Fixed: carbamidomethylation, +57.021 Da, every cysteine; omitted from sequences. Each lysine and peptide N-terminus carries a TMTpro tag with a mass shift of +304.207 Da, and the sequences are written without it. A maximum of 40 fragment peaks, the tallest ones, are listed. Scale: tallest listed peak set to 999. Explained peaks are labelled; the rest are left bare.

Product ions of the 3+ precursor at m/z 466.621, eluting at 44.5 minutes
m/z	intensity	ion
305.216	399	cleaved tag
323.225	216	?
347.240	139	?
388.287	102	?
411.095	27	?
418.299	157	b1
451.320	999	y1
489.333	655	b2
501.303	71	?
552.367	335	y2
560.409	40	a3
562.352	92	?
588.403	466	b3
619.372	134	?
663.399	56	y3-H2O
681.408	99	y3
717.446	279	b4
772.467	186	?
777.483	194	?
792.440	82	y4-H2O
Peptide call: LAVEETK
Estimated probability: 99%
Modified residues: only the fixed ones
Chemical formula: C50[13C]14H110N10[15N]4O19
Cleavages seen: 6 of 6
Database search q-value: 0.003
Taxon: Homo sapiens
Measured neutral mass: 1396.841 Da
Stretches of unproven order: none

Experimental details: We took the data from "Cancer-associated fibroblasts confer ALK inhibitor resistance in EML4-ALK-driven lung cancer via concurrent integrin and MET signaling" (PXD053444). Sample source (organism): Homo sapiens. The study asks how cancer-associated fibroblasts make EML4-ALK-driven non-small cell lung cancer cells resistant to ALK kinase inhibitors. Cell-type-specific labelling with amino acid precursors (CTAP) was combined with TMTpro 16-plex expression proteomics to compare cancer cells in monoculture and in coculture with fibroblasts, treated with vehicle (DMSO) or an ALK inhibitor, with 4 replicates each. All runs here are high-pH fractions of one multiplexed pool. The sample: run type: fraction series; extract: whole proteome (no phospho-enrichment); tmt channels: vehicle (DMSO) or ALK inhibitor (AL1), monoculture or coculture with fibroblasts, 4 replicates each; fraction: 13. Proteolytic enzyme: trypsin. Acquisition was done on Q Exactive.